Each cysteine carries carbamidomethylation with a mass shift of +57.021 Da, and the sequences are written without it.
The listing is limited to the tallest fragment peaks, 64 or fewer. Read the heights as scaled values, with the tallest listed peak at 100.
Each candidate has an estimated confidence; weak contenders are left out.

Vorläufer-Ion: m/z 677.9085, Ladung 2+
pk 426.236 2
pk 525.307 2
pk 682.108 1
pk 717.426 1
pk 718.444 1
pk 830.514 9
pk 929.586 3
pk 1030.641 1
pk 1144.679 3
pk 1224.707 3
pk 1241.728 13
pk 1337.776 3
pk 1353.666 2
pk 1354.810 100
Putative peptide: LPNTVLGK(+86.04)IWK
Reliability: very likely
Could also be: none
Mods: hydroxyisobutyrylation on K8
Molecular formula: C65H107N15O16
Monoisotopic mass: 1353.8020 Da
Explained intensity: 95%
Cleavages seen: 6 of 10
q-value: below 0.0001
Protein match: EH domain-containing protein 1 (Ehd1, Q9WVK4)
Location: 476-486
Organism: Mus musculus
Order not shown by the fragments: G7-K11
Matched peaks:
y5+	717.43
y6+	830.51
y7+	929.59
y8+	1030.64
y9+	1144.68
y10+	1241.73
b4+	426.24
b5+	525.31
y10-NH3+	1224.71
precursor+	1354.81

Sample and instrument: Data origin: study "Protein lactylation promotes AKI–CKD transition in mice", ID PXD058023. Species sampled: Mus musculus. Recorded for this sample: material: kidney. Protease: trypsin. Acquired on timsTOF Pro. Fragment m/z values are singly charged equivalents where a charge could be assigned, and as recorded otherwise.